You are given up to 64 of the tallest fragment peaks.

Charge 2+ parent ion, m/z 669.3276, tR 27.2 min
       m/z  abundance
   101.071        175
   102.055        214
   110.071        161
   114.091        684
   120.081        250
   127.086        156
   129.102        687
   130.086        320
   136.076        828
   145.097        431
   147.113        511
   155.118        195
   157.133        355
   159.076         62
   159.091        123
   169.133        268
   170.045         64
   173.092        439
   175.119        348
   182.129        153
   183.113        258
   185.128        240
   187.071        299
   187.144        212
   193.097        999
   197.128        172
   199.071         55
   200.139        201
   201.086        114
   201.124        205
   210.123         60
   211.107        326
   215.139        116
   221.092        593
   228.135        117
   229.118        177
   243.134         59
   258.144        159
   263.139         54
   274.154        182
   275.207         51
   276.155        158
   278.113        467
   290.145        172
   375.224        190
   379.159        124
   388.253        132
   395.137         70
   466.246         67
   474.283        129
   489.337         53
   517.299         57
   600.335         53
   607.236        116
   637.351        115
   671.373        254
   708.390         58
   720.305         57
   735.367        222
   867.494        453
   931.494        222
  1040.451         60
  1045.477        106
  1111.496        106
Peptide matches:
- GYGEPVAM[Oxidation]EGALK (prob. 0.90)
PTMs: oxidation on M8
Chemical formula: C58H92N14O20S
Precursor mass error: +5.5 ppm
Explained intensity: 42%
Backbone bonds with an ion: 7 of 12
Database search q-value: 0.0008
Stretches of unproven order: G1-Y2, P5-V6, A7-M8, G10-L12
Interpreted peaks: {"102.055": "E immonium", "129.102": "y1-H2O", "130.086": "y1-NH3", "136.076": "Y immonium", "147.113": "y1", "193.097": "a2", "221.092": "b2", "278.113": "b3", "388.253": "y4", "466.246": "y9^2+", "517.299": "y5", "600.335": "y6-CH4SO", "671.373": "y7-CH4SO", "735.367": "y7", "867.494": "y9-CH4SO", "931.494": "y9"}

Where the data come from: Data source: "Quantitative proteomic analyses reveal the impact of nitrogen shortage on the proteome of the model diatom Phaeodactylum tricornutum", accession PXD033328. Organism of origin: Phaeodactylum tricornutum. Experimental condition: strain: Pt1 CCMP2561; material: cells; time: 7 days. Peptides were generated by digestion with trypsin. How were the spectra acquired? On Q Exactive HF, using HCD.